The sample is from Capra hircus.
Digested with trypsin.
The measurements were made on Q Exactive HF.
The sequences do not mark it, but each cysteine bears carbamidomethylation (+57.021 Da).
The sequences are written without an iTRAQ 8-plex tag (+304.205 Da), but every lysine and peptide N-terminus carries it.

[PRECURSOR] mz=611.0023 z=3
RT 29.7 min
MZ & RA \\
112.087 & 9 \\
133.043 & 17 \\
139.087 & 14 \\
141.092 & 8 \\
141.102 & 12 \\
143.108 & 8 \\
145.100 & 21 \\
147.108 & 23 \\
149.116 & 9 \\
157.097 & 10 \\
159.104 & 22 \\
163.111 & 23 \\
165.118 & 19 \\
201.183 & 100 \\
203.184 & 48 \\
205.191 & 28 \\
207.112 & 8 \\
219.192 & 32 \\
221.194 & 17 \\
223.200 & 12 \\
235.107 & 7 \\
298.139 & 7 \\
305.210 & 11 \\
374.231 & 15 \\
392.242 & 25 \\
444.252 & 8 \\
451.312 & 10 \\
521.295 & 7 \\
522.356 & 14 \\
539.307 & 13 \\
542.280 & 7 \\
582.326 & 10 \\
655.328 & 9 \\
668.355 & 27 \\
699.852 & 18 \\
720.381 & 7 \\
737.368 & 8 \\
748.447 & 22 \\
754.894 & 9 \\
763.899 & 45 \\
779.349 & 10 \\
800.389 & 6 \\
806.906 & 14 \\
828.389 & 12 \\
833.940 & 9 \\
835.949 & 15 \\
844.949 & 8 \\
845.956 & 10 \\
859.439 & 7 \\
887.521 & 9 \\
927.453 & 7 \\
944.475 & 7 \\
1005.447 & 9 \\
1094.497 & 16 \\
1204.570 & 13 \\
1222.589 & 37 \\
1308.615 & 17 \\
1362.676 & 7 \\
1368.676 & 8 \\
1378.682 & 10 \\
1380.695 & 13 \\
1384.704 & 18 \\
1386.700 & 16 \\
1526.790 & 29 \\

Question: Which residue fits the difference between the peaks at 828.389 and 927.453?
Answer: gap=99.064; residue=valine (V); residue mass=99.068

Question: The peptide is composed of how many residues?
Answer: Number of residues: 10.

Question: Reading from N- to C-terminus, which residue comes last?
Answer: Lysine (K)

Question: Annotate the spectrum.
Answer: 112.087 = immonium R-NH3 | 133.043 = immonium C(cam) | 305.210 = whole tag | 392.242 = b1 | 451.312 = y1 | 521.295 = b2-H2O | 522.356 = y2 | 539.307 = b2 | 542.280 = b6^2 | 582.326 = y7^2 | 655.328 = b8^2 | 668.355 = b3 | 720.381 = y9^2 | 748.447 = y4 | 800.389 = a4 | 828.389 = b4 | 887.521 = y5-NH3 | 927.453 = b5 | 1362.676 = b9-H2O | 1380.695 = b9

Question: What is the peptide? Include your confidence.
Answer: SFECVRPEAK
Probability: 99%
Could also be: none close

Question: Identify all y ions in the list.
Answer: y1, y2, y4, y7 and y9.

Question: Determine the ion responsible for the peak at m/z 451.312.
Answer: Ion y1 is the peak at m/z 451.312: the last residue (K), charge 1+.

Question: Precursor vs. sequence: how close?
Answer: Error in ppm: -3.7 (calculated m/z 611.0046).

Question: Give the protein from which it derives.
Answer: Complement factor I (CFI, A0A452DTU9), residues 164 to 173 (shared; other genes: 1).